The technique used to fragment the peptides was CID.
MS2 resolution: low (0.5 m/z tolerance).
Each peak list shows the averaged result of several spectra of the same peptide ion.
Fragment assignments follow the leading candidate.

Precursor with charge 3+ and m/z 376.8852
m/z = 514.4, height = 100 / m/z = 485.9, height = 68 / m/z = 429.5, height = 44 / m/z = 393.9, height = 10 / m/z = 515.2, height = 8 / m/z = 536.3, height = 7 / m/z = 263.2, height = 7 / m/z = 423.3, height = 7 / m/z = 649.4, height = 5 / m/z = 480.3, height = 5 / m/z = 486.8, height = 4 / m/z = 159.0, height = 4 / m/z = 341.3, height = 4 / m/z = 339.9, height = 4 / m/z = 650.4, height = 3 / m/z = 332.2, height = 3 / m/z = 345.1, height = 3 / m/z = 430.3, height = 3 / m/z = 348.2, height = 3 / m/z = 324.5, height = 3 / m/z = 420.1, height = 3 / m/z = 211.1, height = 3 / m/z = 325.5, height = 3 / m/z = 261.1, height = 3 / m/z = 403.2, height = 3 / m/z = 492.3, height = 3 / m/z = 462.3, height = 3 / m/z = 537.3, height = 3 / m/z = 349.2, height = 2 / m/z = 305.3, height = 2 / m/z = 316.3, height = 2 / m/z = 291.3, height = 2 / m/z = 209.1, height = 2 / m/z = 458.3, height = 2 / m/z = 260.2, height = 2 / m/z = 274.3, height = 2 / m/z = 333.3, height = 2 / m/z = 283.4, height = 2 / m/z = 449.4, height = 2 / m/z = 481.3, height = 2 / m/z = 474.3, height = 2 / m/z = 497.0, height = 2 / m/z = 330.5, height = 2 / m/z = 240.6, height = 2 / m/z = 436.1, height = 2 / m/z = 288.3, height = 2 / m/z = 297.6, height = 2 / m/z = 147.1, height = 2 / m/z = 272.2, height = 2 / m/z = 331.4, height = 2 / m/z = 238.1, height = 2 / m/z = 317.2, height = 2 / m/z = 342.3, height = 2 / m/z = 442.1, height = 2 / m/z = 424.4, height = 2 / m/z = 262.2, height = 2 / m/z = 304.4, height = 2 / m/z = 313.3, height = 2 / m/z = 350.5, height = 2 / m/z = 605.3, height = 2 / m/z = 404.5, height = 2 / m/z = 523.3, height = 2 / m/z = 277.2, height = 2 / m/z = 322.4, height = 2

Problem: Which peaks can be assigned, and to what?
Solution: {"423.3": "y3", "536.3": "y4", "649.4": "y5", "393.9": "y6++", "429.5": "y7++", "485.9": "y8++", "514.4": "y9++", "159.0": "b2", "480.3": "b5", "462.3": "b5-H2O", "424.4": "y3 isotope", "481.3": "b5 isotope", "537.3": "y4 isotope"}

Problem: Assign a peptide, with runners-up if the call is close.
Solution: {"TGIAHILFEK": "99%"}

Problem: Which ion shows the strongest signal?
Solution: The signal at m/z 514.4 corresponds to y9++, namely the last 9 residues (GIAHILFEK), charge 2+.

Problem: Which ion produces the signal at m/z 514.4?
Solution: Assignment for m/z 514.4: y9++, i.e. the last 9 residues (GIAHILFEK), charge 2+.

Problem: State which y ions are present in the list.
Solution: y3, y4, y5, y6, y7, y8 and y9.